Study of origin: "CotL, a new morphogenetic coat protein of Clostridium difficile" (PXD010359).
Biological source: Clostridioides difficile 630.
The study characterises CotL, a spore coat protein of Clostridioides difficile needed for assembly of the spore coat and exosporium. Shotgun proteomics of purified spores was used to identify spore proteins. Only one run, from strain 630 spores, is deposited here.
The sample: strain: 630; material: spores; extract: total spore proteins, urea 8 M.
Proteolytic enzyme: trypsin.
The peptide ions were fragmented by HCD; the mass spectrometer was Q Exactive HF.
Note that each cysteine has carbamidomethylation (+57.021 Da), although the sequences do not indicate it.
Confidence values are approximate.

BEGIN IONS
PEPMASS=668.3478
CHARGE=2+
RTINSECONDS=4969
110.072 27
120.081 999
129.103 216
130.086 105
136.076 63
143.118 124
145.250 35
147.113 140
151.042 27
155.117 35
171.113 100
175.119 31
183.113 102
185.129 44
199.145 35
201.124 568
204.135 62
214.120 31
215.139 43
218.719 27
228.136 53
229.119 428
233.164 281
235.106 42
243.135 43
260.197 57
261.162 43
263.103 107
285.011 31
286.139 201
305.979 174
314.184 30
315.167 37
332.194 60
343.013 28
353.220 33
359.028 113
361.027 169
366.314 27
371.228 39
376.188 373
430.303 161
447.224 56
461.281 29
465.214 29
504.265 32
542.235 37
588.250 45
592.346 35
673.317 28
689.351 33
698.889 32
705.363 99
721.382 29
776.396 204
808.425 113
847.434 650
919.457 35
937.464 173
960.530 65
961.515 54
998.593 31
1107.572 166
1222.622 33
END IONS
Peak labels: 120.081 Imm-F; 129.103 y1-H2O; 130.086 y1-NH3; 143.118 int. GL-CO; 147.113 y1; 171.113 int. GL; 185.129 int. IA; 201.124 a2; 229.119 b2; 233.164 int. FI-CO; 235.106 int. DF-CO; 260.197 y2; 261.162 int. FI; 263.103 int. DF; 286.139 int. DGL; 376.188 b3; 430.303 y4; 447.224 int. DFIA; 705.363 y6; 776.396 y7; 847.434 y8; 960.530 y9; 1222.622 y11
Putative IDs:
1. IDFIAACDGLLK - 90%
PTMs: only the fixed ones
Backbone bonds with an ion: 9 of 11
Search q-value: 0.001
Protein: Molybdopterin molybdenumtransferase (CD630_20690, Q188D6)
Position in protein: 91-102
Protein's organism: Clostridioides difficile
Residues the ladder does not order: C7-D8, G9-L10